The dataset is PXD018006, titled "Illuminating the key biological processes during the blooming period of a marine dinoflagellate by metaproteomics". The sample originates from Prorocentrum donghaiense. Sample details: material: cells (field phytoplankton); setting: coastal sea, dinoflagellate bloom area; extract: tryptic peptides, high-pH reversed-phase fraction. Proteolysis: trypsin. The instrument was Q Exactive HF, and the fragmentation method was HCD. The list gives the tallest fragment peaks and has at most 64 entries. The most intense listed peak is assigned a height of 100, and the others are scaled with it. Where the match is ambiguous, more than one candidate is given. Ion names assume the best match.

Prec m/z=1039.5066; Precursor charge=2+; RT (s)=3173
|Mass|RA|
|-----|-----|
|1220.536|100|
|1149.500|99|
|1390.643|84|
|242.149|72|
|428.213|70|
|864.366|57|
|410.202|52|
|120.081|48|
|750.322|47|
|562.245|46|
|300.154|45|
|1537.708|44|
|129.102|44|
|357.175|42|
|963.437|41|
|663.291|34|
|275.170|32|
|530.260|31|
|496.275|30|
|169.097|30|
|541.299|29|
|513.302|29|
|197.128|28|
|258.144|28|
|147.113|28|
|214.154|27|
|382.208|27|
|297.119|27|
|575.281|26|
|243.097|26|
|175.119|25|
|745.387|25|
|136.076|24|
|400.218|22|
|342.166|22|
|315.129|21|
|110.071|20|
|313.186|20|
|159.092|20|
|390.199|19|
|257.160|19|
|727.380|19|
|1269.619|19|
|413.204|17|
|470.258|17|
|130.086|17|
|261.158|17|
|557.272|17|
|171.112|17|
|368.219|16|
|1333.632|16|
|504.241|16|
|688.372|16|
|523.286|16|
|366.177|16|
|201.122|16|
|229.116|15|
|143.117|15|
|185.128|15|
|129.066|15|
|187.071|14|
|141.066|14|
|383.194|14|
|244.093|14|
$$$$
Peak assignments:
y1 +K: 147.113
y2 +Q: 275.170
y3 +D: 390.199
y5 +GD: 562.245
y6 +T: 663.291
y7 +S: 750.322
y8 +N: 864.366
y9 +V: 963.437
y11 +GE: 1149.500
y12 +A: 1220.536
y13 +L: 1333.632
y14 +G: 1390.643
y15 +F: 1537.708
b2 +AG: 129.066
b3 +I: 242.149
b4 +A: 313.186
b5 +N[+0.9840]: 428.213
b6 +L: 541.299
b7 +F: 688.372
b8 +G: 745.387
y1-H2O: 129.102
y1-NH3: 130.086
y2-H2O: 257.160
y2-NH3: 258.144
b5-H2O: 410.202
b6-H2O: 523.286
b8-H2O: 727.380
a3: 214.154
a5: 400.218
a6: 513.302
internal GI-CO: 143.117
internal GI: 171.112
internal IA: 185.128
internal AN[+0.9840]: 187.071
internal N[+0.9840]L-CO: 201.122
internal N[+0.9840]L: 229.116
internal DQ: 244.093
internal LF: 261.158
internal IAN[+0.9840]: 300.154
internal GIAN[+0.9840]: 357.175
Imm-F: 120.081
Best candidate: AGIAN[+0.9840]LFGLAGEVNSTGDDQK (prob. 99%)
Mods: deamidation on N5; Intensity explained: 74%; Bond coverage: 17 of 20; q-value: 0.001